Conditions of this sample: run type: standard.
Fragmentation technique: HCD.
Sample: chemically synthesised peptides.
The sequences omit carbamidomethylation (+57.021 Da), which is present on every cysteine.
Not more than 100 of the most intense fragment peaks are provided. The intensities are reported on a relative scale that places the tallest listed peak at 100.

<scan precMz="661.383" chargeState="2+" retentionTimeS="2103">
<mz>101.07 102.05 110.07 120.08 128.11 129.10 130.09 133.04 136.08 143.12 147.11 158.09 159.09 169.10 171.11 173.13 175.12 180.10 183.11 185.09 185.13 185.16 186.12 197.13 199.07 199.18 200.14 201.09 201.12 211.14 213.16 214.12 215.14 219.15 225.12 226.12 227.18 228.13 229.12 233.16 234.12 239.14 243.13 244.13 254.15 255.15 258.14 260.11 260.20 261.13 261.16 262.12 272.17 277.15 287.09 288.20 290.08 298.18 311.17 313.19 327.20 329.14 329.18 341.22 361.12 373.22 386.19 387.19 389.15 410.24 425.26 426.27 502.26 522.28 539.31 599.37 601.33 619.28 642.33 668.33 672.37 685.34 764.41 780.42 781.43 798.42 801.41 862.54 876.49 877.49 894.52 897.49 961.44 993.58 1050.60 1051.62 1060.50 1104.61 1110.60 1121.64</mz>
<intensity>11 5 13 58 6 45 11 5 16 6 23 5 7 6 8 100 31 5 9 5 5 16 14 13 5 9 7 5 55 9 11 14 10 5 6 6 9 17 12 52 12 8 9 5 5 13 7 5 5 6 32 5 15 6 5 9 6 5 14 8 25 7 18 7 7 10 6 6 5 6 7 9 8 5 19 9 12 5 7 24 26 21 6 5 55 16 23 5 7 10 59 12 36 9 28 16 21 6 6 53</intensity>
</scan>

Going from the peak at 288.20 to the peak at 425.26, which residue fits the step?
The interval measures 137.06 and matches histidine (H), residue mass 137.06.

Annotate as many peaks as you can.
175.12: y1 +R
288.20: y2 +L
425.26: y3 +H
539.31: y4 +N
781.43: y6 +LE
894.52: y7 +I
993.58: y8 +V
1050.60: y9 +G
1121.64: y10 +A
201.12: b2 +TV
329.18: b4 +AG
897.49: b9
158.09: y1-17
522.28: y4-17
764.41: y6-17
876.49: y7-18
877.49: y7-17
1104.61: y10-17
183.11: b2-18
254.15: b3-18
311.17: b4-18
410.24: b5-18
173.13: a2
228.13: int VAG
327.20: int VAGV
341.22: int AGVI
102.05: imm(E)
110.07: imm(H)

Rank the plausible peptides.
TVAGVILENHLR (99%)

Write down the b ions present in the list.
b2, b4 and b9.

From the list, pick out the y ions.
y1, y2, y3, y4, y6, y7, y8, y9 and y10.

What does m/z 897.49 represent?
The identity of the m/z 897.49 peak is b9: the first 9 residues (TVAGVILEN), charge 1+.

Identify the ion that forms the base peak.
m/z 173.13 is identified as a2, representing the first 2 residues (TV), charge 1+, minus CO.